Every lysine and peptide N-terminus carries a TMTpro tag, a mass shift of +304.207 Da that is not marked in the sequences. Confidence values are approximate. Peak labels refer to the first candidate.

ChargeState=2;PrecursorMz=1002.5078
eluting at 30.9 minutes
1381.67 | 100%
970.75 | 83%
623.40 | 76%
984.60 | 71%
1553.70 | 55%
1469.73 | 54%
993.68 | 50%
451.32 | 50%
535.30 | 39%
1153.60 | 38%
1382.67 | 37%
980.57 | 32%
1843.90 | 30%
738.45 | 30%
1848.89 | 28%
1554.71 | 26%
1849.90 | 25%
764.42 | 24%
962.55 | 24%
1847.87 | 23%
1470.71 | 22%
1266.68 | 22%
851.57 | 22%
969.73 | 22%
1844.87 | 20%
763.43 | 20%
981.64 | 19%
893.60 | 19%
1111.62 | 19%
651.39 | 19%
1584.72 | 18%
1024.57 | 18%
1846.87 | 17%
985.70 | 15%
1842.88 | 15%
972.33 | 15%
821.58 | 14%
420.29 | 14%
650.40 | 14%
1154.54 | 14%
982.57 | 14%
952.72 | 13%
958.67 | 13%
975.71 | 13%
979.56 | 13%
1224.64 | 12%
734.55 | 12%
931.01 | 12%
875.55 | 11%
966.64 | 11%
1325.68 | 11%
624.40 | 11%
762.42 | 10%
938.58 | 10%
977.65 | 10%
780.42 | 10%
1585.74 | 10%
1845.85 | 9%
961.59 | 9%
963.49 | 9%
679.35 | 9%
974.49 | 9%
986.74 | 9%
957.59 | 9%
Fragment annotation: 451.32 = y(1) | 623.40 = y(3) | 738.45 = y(4) | 851.57 = y(5) | 980.57 = y(6) | 1111.62 = y(7) | 1224.64 = y(8) | 1325.68 = y(9) | 1469.73 = y(11) | 1584.72 = y(12) | 420.29 = b(1) | 535.30 = b(2) | 679.35 = b(4) | 780.42 = b(5) | 893.60 = b(6) | 1024.57 = b(7) | 1153.60 = b(8) | 1266.68 = b(9) | 1381.67 = b(10) | 1553.70 = b(12) | 962.55 = y(6)-H2O | 762.42 = b(5)-H2O | 875.55 = b(6)-H2O | 651.39 = a(4) | 993.68 = p-H2O^2 | 624.40 = y(3)+i | 981.64 = y(6)+i | 1154.54 = b(8)+i | 1382.67 = b(10)+i | 1470.71 = y(11)+i | 1554.71 = b(12)+i | 1585.74 = y(12)+i
Proposed sequence: DDGSTLMEIDGDK 0.99
Modifications: only the fixed ones; Backbone bonds with an ion: 10 of 12; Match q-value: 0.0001; Organism: Homo sapiens; Measured neutral mass: 2003.001 Da; Residues the ladder does not order: G3-S4, G11-D12

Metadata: Material from Homo sapiens was analysed. Experimental condition: strain: HEK293T; material: cultured cells; extract: AHA-labelled newly synthesized proteins, streptavidin enrichment. The peptides result from digestion with trypsin. These are CID spectra acquired on Orbitrap Fusion Lumos. Fragments were measured at unit resolution, so match them within 0.5 m/z.